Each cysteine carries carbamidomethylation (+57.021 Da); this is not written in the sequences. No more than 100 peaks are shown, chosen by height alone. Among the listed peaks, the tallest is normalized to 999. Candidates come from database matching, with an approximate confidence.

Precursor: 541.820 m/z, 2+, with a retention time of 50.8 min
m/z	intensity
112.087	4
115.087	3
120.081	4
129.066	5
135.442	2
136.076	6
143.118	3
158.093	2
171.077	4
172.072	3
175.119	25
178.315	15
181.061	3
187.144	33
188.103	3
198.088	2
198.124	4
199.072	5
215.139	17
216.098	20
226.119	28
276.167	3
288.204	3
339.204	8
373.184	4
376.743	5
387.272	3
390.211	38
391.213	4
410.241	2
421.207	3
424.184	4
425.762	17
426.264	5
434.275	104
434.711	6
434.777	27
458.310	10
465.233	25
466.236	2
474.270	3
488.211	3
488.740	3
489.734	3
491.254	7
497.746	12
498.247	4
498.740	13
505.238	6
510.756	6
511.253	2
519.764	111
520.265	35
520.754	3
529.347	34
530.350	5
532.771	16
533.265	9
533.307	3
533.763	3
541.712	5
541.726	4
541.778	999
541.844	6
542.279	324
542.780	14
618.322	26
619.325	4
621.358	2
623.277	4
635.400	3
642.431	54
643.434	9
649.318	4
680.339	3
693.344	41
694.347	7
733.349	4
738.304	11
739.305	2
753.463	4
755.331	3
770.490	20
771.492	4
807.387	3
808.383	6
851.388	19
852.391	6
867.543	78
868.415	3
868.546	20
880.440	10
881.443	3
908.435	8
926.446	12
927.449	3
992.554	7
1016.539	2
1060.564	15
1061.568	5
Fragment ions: 112.087 Imm-R-NH3; 158.093 y1-NH3; 175.119 y1; 188.103 a2; 198.088 b2-H2O; 199.072 b2-NH3; 216.098 b2; 288.204 y2; 339.204 internal PQL; 387.272 y3; 410.241 internal PQLA; 424.184 b4-NH3; 425.762 y8-NH3++; 426.264 y8-NH3++ iso1; 434.275 y8++; 434.777 y8++ iso1; 458.310 y4; 529.347 y5; 530.350 y5 iso1; 533.307 p-NH3++; 642.431 y6; 643.434 y6 iso1; 753.463 y7-NH3; 770.490 y7; 771.492 y7 iso1; 867.543 y8; 868.546 y8 iso1
Possible sequences:
#1 TNPQLAAVLR, probability 0.99
PTMs: none
Explained intensity: 19%
Bond coverage: 8 of 9
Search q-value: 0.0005
Protein match: Glutathione hydrolase 6 (GGT6, Q6P531)
Location: 250-259
Peptide ends: one end was not made by the enzyme
Order not shown by the fragments: T1-N2

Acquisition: The sample was taken from Homo sapiens. Sample details: method: Orbitrap Fusion Lumos, trypsin digest, EThcD. The peptides result from digestion with trypsin. Precursor fragmentation: HCD.